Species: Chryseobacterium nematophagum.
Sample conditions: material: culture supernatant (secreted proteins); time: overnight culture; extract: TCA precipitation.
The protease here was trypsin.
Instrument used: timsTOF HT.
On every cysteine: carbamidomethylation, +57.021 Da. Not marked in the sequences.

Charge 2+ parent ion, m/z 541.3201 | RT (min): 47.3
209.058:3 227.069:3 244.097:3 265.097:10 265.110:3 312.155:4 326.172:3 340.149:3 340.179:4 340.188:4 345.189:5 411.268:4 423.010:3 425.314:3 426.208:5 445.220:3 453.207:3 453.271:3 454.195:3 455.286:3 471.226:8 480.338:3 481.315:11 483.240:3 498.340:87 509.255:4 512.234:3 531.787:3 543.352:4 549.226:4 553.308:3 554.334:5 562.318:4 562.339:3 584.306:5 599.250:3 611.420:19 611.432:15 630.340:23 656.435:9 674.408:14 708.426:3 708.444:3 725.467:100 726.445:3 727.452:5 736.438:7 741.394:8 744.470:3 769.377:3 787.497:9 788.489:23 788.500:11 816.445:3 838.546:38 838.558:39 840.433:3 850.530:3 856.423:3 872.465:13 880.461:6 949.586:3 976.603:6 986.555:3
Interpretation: DQINIPILR
P(correct): 0.99
PTMs: none
Elemental formula: C48H84N14O14
Intensity explained: 49%
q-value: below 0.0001
From protein: Indole-3-glycerol phosphate synthase (trpC, A0A3M7LAN8)
Residues: 106-114
Taxon: Chryseobacterium nematophagum
Observed mass: 1080.626 Da
Residues whose order the peaks leave open: D1-Q2, P6-R9
Ions assigned: 227.069 b2-NH3, 244.097 b2, 340.149 b3-NH3, 411.268 y7-NH3^2+, 453.207 b4-H2O, 454.195 b4-NH3, 471.226 b4, 481.315 y4-NH3, 498.340 y4, 584.306 b5, 611.420 y5, 708.444 y6-NH3, 725.467 y6, 838.546 y7, 949.586 y8-NH3